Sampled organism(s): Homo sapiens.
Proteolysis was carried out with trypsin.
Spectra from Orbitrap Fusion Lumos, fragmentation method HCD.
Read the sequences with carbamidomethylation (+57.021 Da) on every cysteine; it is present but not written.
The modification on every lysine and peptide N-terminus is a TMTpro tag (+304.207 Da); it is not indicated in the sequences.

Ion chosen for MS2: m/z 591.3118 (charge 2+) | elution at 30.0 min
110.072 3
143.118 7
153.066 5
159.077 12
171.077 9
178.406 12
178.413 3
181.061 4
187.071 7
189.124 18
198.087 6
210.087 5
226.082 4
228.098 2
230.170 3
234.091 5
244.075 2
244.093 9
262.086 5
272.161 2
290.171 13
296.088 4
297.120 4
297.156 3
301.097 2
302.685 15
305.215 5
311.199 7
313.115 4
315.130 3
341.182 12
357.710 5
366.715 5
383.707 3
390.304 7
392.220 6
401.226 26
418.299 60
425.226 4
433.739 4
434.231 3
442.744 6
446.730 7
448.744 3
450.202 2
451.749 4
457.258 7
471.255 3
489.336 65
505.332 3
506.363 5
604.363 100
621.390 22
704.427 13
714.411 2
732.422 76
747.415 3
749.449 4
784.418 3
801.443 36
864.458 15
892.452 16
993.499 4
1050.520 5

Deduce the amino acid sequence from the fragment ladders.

Since the precursor at m/z 591.3118 has charge 2+, its neutral mass is 1180.609 Da.

Series: y; read from: C-terminus; start: water plus a proton (19.018):
y2 189.124: +170.106 = a gap, perhaps A + V, or G + L/I
y3 290.171: +101.047 = T
y4 450.202: +160.031 = C(+57.02)
From: last y ion; to: whole peptide (MH+); difference: 731.41 = a gap, left open

We read the b series from the N-terminus, starting from a proton (1.007):
b1 418.299: +417.292 = L/I with the terminal +304.21
b2 489.336: +71.037 = A
b3 604.363: +115.027 = D
b4 732.422: +128.059 = Q
b5 892.452: +160.030 = C(+57.02)
b6 993.499: +101.047 = T
b7 1050.520: +57.021 = G
Mass difference, last b ion to MH+ minus H2O: 113.09 = L/I

LADQCTGL matches; calculated mass 1180.608 Da. Caveat: nothing in these steps tells L from I.

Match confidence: 99%
What each peak is: 159.077 (int. TG), 187.071 (int. AD), 189.124 (y2), 234.091 (int. CT-CO), 244.075 (int. CT-H2O), 244.093 (int. DQ), 262.086 (int. CT), 272.161 (y3-H2O), 290.171 (y3), 305.215 (whole tag), 315.130 (int. ADQ), 390.304 (a1), 418.299 (b1), 450.202 (y4), 489.336 (b2), 604.363 (b3), 704.427 (a4), 714.411 (b4-H2O), 732.422 (b4), 864.458 (a5), 892.452 (b5), 993.499 (b6), 1050.520 (b7)